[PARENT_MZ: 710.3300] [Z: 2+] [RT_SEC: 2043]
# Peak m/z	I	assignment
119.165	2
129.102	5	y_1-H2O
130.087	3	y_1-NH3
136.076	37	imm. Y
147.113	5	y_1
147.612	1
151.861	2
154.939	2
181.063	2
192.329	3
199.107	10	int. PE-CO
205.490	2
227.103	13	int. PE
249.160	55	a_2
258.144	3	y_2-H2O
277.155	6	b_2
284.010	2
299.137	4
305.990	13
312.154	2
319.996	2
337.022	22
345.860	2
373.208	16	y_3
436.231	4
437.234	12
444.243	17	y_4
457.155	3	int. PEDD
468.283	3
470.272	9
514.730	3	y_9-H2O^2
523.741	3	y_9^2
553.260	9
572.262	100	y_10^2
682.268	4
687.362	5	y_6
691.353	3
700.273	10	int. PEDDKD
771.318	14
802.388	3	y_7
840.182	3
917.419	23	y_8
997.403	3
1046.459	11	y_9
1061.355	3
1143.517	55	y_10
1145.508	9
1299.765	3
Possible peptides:
#1 YIPEDDKDAPEK: fairly high
Modified residues: none; Molecular formula: C62H94N14O24; Calculated monoisotopic mass: 1418.6565 Da; Mass error: -7.8 ppm; Share of listed intensity explained: 73%; Cleavages seen: 8 of 11; Precursor neutral mass: 1418.645 Da; Residues the ladder does not order: Y1-I2, K7-D8, P10-E11

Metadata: Organism: Homo sapiens. Fragmentation | HCD.